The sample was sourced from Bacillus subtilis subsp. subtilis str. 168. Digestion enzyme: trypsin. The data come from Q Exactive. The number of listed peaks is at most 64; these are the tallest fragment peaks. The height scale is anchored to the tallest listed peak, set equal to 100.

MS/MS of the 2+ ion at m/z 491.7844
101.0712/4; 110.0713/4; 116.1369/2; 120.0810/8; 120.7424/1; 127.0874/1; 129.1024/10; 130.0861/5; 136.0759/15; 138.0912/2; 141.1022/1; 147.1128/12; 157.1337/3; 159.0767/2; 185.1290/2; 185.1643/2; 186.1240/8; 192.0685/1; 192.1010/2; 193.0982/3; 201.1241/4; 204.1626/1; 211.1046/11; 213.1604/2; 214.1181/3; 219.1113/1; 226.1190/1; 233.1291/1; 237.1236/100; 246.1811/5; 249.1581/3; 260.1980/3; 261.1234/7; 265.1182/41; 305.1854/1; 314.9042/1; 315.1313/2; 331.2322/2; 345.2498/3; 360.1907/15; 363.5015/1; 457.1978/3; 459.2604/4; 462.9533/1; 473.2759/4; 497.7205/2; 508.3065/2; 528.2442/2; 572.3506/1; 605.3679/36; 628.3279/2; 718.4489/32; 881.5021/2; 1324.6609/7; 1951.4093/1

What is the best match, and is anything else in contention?
TYLPYVVK
Estimated confidence: near certain, 99%

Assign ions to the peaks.
y1-H2O: 129.1024
y1-NH3: 130.0861
immonium Y: 136.0759
y1: 147.1128
int PY-CO: 233.1291
a2: 237.1236
y2: 246.1811
int PY: 261.1234
b2: 265.1182
y3: 345.2498
b3-H2O: 360.1907
int PYVV: 459.2604
int LPYV: 473.2759
y5: 605.3679
y6: 718.4489

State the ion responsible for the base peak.
That's a2 at m/z 237.1236, in other words the first 2 residues (TY), charge 1+, minus CO.

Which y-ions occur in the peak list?
y1, y2, y3, y5 and y6.

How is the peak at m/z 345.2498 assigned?
Identity of m/z 345.2498: y3 - the last 3 residues (VVK), charge 1+.

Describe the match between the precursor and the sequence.
Calculated m/z 491.7840 implies an error of +0.7 ppm.